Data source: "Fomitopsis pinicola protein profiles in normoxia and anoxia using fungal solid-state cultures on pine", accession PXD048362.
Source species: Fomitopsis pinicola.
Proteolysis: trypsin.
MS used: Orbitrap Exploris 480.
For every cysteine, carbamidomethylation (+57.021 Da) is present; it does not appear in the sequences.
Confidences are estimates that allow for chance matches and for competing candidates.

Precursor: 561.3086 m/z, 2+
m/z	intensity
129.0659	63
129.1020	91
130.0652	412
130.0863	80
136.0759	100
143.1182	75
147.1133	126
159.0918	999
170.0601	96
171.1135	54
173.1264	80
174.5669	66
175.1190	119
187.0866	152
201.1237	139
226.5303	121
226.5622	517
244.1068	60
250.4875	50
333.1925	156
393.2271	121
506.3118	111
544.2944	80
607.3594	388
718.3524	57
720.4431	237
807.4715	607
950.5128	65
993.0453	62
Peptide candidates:
1. AGWSLTLFAR	0.99
Mods: none
Formula: C53H80N14O13
Calculated monoisotopic mass: 1120.6029 Da
Precursor mass error: -0.3 ppm
Cleavages seen: 7 of 9
Protein match: NAD-binding protein (FOMPIDRAFT_1023878, S8FFT7)
Explained peaks: 129.07: b2, 159.09: imm W, 175.12: y1, 201.12: internal SL, 244.11: internal GW, 393.23: y3, 506.31: y4, 607.36: y5, 720.44: y6, 807.47: y7